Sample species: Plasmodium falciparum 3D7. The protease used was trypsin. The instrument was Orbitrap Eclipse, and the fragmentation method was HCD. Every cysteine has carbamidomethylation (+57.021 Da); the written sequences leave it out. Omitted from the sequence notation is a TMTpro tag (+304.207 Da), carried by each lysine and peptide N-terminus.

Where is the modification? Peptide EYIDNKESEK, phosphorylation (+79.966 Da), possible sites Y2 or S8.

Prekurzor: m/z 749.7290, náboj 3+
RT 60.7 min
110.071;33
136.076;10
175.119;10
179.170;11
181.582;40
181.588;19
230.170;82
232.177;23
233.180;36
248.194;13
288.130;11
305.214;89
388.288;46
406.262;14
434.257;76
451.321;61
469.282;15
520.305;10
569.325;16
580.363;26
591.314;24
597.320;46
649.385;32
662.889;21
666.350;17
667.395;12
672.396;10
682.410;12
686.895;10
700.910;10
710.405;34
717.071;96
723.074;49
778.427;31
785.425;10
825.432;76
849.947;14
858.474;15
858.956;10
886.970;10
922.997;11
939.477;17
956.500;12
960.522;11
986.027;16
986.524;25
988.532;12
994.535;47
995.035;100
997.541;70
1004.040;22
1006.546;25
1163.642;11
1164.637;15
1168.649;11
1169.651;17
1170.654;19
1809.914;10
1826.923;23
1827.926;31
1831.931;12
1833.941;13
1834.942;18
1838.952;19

Placement on S8 fits b2 at 597.320, b3 at 710.405 and b4 at 825.432; placement on Y2 does not. Site = S8; peptide = EYIDNKES[Phospho]EK.

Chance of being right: 99%
Fragment matches: 136.08 [immonium Y], 305.21 [tag ion], 406.26 [a1], 434.26 [b1], 451.32 [y1], 569.33 [a2], 580.36 [y2], 597.32 [b2], 649.39 [y3-H3PO4], 662.89 [y6-H3PO4++], 682.41 [a3], 710.41 [b3], 717.07 [parent-H3PO4+++], 778.43 [y4-H3PO4], 785.43 [b8-H3PO4++], 825.43 [b4], 849.95 [b9-H3PO4++], 858.47 [y9-H3PO4++], 939.48 [b5]